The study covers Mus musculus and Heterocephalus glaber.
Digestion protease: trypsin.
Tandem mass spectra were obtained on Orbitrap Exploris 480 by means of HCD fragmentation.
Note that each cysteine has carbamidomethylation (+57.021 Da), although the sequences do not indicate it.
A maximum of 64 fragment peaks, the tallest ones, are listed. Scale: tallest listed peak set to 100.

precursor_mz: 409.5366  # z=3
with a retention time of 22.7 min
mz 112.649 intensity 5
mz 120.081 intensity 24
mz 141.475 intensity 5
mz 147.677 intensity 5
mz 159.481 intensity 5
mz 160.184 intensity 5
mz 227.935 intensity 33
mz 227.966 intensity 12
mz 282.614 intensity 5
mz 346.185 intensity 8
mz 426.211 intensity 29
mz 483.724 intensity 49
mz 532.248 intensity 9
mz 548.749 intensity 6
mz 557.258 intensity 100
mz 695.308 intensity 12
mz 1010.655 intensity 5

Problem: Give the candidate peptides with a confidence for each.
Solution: LFDRYGENGR - almost certain

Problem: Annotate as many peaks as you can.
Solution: 557.258 (y9^2); 483.724 (y8^2); 426.211 (y7^2); 120.081 (imm F); 695.308 (y6); 532.248 (y5); 346.185 (y3); 548.749 (y9-17^2)

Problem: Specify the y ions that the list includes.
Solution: y3, y5, y6, y7, y8 and y9.

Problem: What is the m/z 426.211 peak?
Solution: The peak at m/z 426.211 is y7^2: the last 7 residues (RYGENGR), charge 2+.

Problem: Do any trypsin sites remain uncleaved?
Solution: Yes, 1; the enzyme did not cut after R4.